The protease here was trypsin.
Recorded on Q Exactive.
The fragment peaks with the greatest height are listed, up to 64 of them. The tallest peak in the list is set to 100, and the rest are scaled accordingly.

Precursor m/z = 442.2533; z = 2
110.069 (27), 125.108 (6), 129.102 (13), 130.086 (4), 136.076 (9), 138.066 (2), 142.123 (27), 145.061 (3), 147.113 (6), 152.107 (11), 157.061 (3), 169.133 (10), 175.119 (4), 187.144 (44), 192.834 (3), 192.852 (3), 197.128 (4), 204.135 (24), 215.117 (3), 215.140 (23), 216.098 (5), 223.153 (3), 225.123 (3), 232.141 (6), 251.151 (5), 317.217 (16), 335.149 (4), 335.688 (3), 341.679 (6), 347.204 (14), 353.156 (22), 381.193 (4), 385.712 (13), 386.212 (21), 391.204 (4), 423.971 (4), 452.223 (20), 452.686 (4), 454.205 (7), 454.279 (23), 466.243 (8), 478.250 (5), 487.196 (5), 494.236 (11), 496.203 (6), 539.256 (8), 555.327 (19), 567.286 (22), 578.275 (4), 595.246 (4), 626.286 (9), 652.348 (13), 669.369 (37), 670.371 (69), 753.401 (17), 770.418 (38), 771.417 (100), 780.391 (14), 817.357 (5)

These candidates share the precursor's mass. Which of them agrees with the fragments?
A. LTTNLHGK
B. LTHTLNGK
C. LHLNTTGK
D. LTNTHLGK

Candidate D, LTNTHLGK. Per candidate, the matched b and y ions number 7 for A, 6 for B, 5 for C and 10 for D.

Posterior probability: 99%
Interpreted peaks: 147.113 is y1, 204.135 is y2, 317.217 is y3, 454.279 is y4, 555.327 is y5, 669.369 is y6, 770.418 is y7, 385.712 is y7 2+, 215.140 is b2, 567.286 is b5, 129.102 is y1-H2O, 130.086 is y1-NH3, 652.348 is y6-NH3, 197.128 is b2-H2O, 187.144 is a2, 216.098 is int(TN), 251.151 is int(HL), 335.149 is int(NTH-H2O), 353.156 is int(NTH), 454.205 is int(TNTH), 466.243 is int(NTHL), 110.069 is imm H